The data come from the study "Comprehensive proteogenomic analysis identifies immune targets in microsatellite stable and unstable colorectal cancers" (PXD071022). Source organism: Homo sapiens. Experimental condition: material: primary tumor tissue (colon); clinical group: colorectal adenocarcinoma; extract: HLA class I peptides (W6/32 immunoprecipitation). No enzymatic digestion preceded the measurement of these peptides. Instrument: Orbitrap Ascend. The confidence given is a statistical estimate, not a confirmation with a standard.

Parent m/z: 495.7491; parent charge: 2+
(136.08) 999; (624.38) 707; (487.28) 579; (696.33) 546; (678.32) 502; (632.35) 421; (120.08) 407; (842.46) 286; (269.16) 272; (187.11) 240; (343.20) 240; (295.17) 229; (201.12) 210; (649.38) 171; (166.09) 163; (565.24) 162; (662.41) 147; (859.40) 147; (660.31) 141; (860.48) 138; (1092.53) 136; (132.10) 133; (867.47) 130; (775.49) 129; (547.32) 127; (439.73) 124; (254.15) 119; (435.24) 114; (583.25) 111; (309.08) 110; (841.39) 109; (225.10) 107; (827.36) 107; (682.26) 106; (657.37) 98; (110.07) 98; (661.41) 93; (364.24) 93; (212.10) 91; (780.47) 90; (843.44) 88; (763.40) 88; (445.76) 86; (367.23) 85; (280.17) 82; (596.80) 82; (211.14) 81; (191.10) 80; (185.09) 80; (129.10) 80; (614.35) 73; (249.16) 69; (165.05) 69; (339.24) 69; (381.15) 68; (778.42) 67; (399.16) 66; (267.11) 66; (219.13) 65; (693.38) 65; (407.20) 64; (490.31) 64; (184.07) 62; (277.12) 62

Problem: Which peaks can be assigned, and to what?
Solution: y1 = 132.10; y2 = 295.17; b2 = 225.10; b4 = 399.16; b6 = 583.25; b7 = 696.33; b8 = 859.40; b4-H2O = 381.15; b6-H2O = 565.24; b7-H2O = 678.32; b8-H2O = 841.39; H immonium = 110.07; Y immonium = 136.08

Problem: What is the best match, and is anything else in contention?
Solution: SHSSPSLYL
Estimated confidence: secure

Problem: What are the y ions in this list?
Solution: y1 and y2.

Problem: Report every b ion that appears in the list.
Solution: b2, b4, b6, b7 and b8.

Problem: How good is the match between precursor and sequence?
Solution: The m/z calculates to 495.7482, so the error is +1.9 ppm.

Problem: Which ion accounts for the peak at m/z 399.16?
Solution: m/z 399.16 is due to b4, that is, the first 4 residues (SHSS), charge 1+.